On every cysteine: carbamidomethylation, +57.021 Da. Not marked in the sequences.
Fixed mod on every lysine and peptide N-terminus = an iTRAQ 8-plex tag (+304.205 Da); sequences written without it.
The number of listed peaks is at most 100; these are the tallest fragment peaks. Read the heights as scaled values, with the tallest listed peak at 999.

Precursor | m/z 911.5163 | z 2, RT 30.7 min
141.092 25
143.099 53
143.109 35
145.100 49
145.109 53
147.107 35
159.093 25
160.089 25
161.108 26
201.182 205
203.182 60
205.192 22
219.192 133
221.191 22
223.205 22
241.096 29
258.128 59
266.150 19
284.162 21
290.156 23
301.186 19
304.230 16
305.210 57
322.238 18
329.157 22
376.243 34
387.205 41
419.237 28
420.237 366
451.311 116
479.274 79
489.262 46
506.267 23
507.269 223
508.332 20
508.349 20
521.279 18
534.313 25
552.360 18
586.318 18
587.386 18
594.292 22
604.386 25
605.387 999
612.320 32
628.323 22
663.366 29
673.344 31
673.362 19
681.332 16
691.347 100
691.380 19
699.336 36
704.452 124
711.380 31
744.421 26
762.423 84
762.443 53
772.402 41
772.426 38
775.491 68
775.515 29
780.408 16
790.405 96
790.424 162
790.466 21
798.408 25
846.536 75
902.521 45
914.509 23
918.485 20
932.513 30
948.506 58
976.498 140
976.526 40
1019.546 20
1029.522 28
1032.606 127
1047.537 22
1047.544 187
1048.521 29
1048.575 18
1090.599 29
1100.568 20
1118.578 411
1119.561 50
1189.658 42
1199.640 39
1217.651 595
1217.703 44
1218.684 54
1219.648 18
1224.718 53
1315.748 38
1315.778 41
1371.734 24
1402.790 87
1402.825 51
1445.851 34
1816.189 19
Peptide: DSPSVWAAVPGK - very high
Modified residues: only the fixed ones
Chemical formula: C69[13C]14H132N20[15N]2O23
Precursor error: -3.6 ppm
Backbone bonds with an ion: 11 of 11
Order taken from the database: none
Peak assignments: y1 451.311, y2 508.332, y3 605.387, y4 704.452, y5 775.491, y6 846.536, y7 1032.606, y9 1218.684, y10 1315.778, y11 1402.790, b1 420.237, b2 507.269, b4 691.347, b5 790.424, b6 976.498, b7 1047.544, b8 1118.578, b9 1217.651, b11 1371.734, b2-H2O 489.262, b3-H2O 586.318, b4-H2O 673.344, b5-H2O 772.426, b7-H2O 1029.522, b8-H2O 1100.568, b9-H2O 1199.640, a2 479.274, a5 762.423, a6 948.506, a7 1019.546, precursor-H2O^2 902.521, int(WAA) 329.157, imm W 159.093, cleaved tag 305.210

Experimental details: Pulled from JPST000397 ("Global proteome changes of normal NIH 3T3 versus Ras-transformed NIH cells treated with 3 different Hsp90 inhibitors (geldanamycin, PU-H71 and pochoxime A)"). This sample is of Mus musculus origin. Sample conditions: material: cultured fibroblast cells; time: 24 h treatment; medium: DMEM with 10% fetal bovine serum; mixed in run: normal NIH-3T3 and Ras-transformed NIH-3T3 cells treated with vehicle (DMSO), geldanamycin, PU-H71 or pochoxime A. Cleavage enzyme: trypsin. Measured on TripleTOF 5600.